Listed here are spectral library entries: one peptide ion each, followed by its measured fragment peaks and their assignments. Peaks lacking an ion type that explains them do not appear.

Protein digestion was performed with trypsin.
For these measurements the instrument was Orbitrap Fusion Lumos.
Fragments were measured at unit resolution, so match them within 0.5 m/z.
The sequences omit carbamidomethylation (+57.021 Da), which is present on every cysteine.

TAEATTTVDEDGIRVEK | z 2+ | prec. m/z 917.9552
> (1361.8 1000) (y12+)
> (1260.7 967) (y11+)
> (1060.6 902) (y9+)
> (1462.8 872) (y13+)
> (1159.7 749) (y10+)
> (701.4 537) (y6+)
> (1533.9 477) (y14+)
> (945.5 434) (y8+)
> (832.1 231) (y15++)
> (302.1 207) (b3+)
> (909.2 206) (p-H2O++)
> (816.5 204) (y7+)
> (767.7 177) (y14++)
> (1662.9 169) (y15+)
> (456.3 147) (b5-H2O+)
> (731.9 147) (y13++)
> (173.1 136) (b2+)
> (531.3 130) (y4+)
> (373.2 129) (b4+)
> (1343.7 123) (y12-H2O+)
> (823.2 114) (y15-H2O++)
> (1444.8 111) (y13-H2O+)
> (557.3 96) (b6-H2O+)
> (681.5 91) (y12++)
> (658.4 89) (b7-H2O+)
> (758.6 86) (y14-H2O++)
> (1242.7 85) (y11-H2O+)
> (1042.6 82) (y9-H2O+)
> (867.5 79) (y16++)
> (927.6 75) (y8-H2O+)
> (474.2 73) (b5+)
> (355.2 70) (b4-H2O+)
> (1141.7 69) (y10-H2O+)
> (644.4 60) (y5+)
> (284.2 56) (b3-H2O+)
> (757.4 53) (b8-H2O+)
> (1688.9 52) (b16+)
> (1644.9 49) (y15-H2O+)
How sure: 0.99

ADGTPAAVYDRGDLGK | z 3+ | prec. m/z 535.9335
> (631.6 1000) (y12++)
> (701.5 324) (y14-H2O++ or b14++)
> (415.0 301) (b9-H2O++)
> (923.6 230) (y8+)
> (462.6 214) (y8++)
> (244.1 195) (b3+)
> (710.5 191) (y14++)
> (421.5 188) (y12+++)
> (582.9 177) (y11++)
> (1093.7 164) (y10+)
> (645.5 152) (y6+ or b13++)
> (547.4 147) (y10++)
How sure: 0.95

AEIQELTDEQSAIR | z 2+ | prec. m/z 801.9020
> (1161.6 1000) (y10+)
> (919.5 999) (y8+)
> (1032.6 871) (y9+)
> (1289.7 455) (y11+)
> (818.5 369) (y7+)
> (1272.6 264) (y11-NH3+)
> (703.4 263) (y6+)
> (636.6 207) (y11-H2O++)
> (1143.6 166) (y10-H2O+)
> (201.1 147) (b2+)
> (574.4 118) (y5+)
> (1402.8 109) (y12+)
> (571.4 107) (b5+)
> (446.3 84) (y4+)
> (314.2 75) (b3+)
> (1014.6 68) (y9-H2O+)
> (684.5 65) (b6+)
> (1271.7 64) (y11-H2O+)
> (901.5 63) (y8-H2O+)
> (442.3 59) (b4+)
> (175.1 47) (y1+)
> (173.1 45) (a2+)
> (557.4 35) (y5-NH3+)
> (553.3 34) (b5-H2O+)
> (359.4 32) (y3+)
> (656.4 29) (a6+)
> (425.3 29) (b4-NH3+)
> (785.4 28) (b7+)
> (288.3 27) (y2+)
> (543.3 26) (a5+)
> (645.6 24) (y11++)
> (666.5 21) (b6-H2O+)
How sure: 0.99